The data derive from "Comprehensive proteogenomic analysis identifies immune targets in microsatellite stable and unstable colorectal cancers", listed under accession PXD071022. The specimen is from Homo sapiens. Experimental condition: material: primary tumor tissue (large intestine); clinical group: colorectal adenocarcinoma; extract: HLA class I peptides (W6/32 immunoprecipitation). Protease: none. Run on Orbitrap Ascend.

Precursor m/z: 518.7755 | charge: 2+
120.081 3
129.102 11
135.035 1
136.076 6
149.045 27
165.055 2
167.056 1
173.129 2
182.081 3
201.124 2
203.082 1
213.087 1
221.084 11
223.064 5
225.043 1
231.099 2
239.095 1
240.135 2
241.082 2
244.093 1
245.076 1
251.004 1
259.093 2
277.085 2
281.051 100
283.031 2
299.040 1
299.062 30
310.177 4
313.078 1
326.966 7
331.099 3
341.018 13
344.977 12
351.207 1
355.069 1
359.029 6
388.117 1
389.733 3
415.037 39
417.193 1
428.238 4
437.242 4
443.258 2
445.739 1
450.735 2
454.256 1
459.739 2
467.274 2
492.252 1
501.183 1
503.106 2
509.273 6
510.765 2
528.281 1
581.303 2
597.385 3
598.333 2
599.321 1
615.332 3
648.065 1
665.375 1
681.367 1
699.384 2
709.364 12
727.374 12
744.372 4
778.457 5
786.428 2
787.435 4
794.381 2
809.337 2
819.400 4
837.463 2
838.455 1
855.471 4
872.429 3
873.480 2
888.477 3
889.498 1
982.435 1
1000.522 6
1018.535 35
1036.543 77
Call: EELRAQKY
Estimated confidence: 90%
Mods: none
Calculated mass: 1035.5349 Da
Precursor error: +1.5 ppm
Explained intensity: 28%
Bond coverage: 7 of 7
Protein match: Mitotic checkpoint serine/threonine-protein kinase BUB1 (BUB1, O43683)
Neutral mass: 1035.536 Da
Stretches of unproven order: none
Matched peaks: immonium Y at 136.08 | y1 at 182.08 | a2 at 231.10 | b2-H2O at 241.08 | b2 at 259.09 | y2 at 310.18 | y6++ at 389.73 | b7++ at 428.24 | y7-NH3++ at 445.74 | y7++ at 454.26 | y4-NH3 at 492.25 | y4 at 509.27 | b4 at 528.28 | b5-H2O at 581.30 | b5 at 599.32 | y5 at 665.38 | a6 at 699.38 | b6-H2O at 709.36 | b6 at 727.37 | y6 at 778.46 | b7-H2O at 837.46 | b7 at 855.47 | y7-H2O at 889.50 | precursor at 1036.54